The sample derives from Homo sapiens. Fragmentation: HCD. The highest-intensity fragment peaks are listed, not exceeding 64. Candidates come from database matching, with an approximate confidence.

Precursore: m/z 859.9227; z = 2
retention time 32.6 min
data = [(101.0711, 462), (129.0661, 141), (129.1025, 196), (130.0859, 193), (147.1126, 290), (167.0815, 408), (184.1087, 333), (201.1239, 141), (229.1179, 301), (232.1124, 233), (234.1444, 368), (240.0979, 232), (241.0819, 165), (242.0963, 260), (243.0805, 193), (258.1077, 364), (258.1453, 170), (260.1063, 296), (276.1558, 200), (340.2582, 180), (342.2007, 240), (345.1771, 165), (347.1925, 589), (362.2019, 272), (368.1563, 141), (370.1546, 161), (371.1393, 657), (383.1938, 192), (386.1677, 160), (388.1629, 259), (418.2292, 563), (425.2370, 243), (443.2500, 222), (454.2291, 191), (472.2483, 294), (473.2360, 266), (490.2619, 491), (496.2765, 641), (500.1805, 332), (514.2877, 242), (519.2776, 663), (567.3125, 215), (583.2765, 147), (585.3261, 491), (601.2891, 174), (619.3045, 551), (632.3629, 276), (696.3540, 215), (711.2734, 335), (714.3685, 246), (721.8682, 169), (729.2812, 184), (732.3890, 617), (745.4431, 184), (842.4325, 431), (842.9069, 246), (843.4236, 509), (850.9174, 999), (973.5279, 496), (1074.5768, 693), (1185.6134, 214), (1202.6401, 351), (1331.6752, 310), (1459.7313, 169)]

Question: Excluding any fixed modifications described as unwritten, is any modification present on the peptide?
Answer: No modification to report.

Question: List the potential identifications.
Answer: QMQEQTLQLEQQSK
Confidence in the match: near certain

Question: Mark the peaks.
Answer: 101.0711 (a1) | 129.1025 (y1-H2O) | 130.0859 (y1-NH3) | 147.1126 (y1) | 232.1124 (a2) | 234.1444 (y2) | 240.0979 (QE-H2O internal) | 242.0963 (b2-H2O) | 243.0805 (b2-NH3) | 258.1077 (QE internal) | 260.1063 (b2) | 345.1771 (y3-NH3) | 362.2019 (y3) | 368.1563 (QEQ-H2O internal) | 370.1546 (b3-H2O) | 371.1393 (b3-NH3) | 386.1677 (QEQ internal) | 388.1629 (b3) | 472.2483 (y4-H2O) | 473.2360 (y4-NH3) | 490.2619 (y4) | 500.1805 (b4-NH3) | 601.2891 (y5-H2O) | 619.3045 (y5) | 714.3685 (y6-H2O) | 729.2812 (b6-NH3) | 732.3890 (y6) | 842.4325 (y7-H2O) | 843.4236 (y7-NH3) | 850.9174 (prec-H2O^2+) | 973.5279 (y8) | 1074.5768 (y9) | 1185.6134 (y10-NH3) | 1202.6401 (y10) | 1331.6752 (y11) | 1459.7313 (y12)

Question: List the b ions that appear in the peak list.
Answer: b2 and b3.

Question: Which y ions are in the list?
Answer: y1, y2, y3, y4, y5, y6, y8, y9, y10, y11 and y12.

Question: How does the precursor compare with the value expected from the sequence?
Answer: The theoretical value, m/z 859.9225, yields a relative error of +0.2 ppm.

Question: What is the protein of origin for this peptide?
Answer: ATPase family AAA domain-containing protein 3A (ATAD3A, Q9NVI7), residues 79 to 92 (shared; other genes: 2).